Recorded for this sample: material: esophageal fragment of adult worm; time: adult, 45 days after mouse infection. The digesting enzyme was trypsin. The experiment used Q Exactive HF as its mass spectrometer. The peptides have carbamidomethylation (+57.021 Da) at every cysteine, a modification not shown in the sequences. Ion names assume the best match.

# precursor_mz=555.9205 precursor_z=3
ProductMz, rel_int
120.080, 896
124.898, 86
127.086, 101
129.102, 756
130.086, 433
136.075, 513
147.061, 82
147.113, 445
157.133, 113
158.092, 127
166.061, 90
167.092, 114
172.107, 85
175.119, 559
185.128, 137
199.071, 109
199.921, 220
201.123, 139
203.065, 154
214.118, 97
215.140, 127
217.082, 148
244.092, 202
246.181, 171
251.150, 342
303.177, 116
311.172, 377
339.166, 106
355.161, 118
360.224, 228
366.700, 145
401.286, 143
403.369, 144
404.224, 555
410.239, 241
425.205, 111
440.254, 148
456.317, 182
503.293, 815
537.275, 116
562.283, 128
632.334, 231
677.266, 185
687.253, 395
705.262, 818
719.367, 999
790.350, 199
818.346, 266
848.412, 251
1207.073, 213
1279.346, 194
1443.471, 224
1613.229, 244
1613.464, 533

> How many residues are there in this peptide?
Length: 15 residues.

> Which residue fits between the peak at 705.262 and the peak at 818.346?
Between the peaks lies a gap of 113.084, matching leucine or isoleucine (L/I), for which the residue mass is 113.084.

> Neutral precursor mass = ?
With 1.00728 as the proton mass, (m/z − 1.00728) × 3 = 1664.740 Da.

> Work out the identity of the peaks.
175.119 = y1 | 303.177 = y3 | 404.224 = y4 | 503.293 = y5 | 632.334 = y6 | 719.367 = y7 | 848.412 = y8 | 705.262 = b6 | 818.346 = b7 | 158.092 = y1-17 | 687.253 = b6-18 | 677.266 = a6 | 790.350 = a7

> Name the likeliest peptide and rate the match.
GRDECSIESEVTAGR
Match confidence: secure, 99%

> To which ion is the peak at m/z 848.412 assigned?
The peak at m/z 848.412 is the ion y8, which here means the last 8 residues (ESEVTAGR), charge 1+.